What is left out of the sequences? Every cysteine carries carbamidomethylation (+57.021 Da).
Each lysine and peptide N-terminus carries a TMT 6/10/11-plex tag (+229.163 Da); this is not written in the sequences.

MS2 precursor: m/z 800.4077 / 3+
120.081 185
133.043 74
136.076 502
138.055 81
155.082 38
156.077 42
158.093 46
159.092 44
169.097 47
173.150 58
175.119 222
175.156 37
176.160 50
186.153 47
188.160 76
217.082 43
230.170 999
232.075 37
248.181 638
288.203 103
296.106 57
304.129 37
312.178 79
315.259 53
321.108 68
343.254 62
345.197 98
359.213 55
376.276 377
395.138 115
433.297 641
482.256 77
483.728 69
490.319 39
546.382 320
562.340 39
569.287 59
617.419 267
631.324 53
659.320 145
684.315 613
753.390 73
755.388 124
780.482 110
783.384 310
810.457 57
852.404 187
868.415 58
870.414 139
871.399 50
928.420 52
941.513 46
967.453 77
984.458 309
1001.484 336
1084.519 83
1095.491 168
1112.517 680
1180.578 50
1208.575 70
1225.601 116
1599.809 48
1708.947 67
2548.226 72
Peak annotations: 376.276: y1, 433.297: y2, 546.382: y3, 617.419: y4, 780.482: y5, 345.197: b1, 482.256: b2, 569.287: b3, 684.315: b4, 783.384: b5, 870.414: b6, 984.458: b7, 1112.517: b8, 1225.601: b9, 1599.809: y12-NH3, 852.404: b6-H2O, 483.728: b7-H2O(2+), 1095.491: b8-NH3, 1208.575: b9-NH3, 755.388: a5, 1084.519: a8, 232.075: AC internal, 395.138: YAC internal, 133.043: immonium C(cam), 136.076: immonium Y, 230.170: cleaved tag
Candidate peptides: {"DHSDVSNQLYACYAIGK": 0.99}
Modifications: only the fixed ones
Chemical formula: C99[13C]8H165N25[15N]2O33S
Calculated mass: 2398.1993 Da
Error: +0.8 ppm
Cleavages seen: 14 of 16
Order taken from the database: Y10-C12

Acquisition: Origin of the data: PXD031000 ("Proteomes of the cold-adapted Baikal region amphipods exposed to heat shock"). Sample details: organism: Gammarus lacustris; material: whole body; mixed conditions: heat shock (24.6 °C, 24 h), control 6 °C before and after exposition, pooled reference. Protease: trypsin. Mass spectrometer: Q Exactive. The software merged each recognised isotope cluster into one peak at charge 1.